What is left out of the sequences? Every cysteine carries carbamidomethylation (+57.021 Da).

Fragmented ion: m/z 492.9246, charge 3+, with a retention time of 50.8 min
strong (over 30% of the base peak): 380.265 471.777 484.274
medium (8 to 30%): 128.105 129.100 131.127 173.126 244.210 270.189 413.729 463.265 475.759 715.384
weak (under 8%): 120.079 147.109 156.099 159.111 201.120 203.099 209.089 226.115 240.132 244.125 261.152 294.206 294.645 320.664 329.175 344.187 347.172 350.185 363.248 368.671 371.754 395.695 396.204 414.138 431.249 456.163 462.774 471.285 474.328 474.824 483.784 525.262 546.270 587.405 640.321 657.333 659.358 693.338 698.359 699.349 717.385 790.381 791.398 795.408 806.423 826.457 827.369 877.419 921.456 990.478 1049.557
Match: DKSGVLSPFHFSR
Confidence: fairly confident
Modifications: none; Formula: C67H101N19O19; Theoretical neutral mass: 1475.7521 Da; Precursor error: -0.1 ppm; Explained intensity: 4%; Species: Arabidopsis thaliana; Order not fixed by the main ion series: D1-K2, S3-L6, H10-R13
Assigned peaks: 120.079 is imm(F), 226.115 is b2-H2O, 244.125 is b2, 347.172 is y5^2, 395.695 is y6^2, 546.270 is y4, 693.338 is y5, 877.419 is y7

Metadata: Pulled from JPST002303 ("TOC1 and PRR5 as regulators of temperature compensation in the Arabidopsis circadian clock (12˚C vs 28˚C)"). Sampled organism(s): Arabidopsis thaliana. Proteins were subjected to digestion with trypsin. Acquired on Orbitrap Exploris 480 with HCD.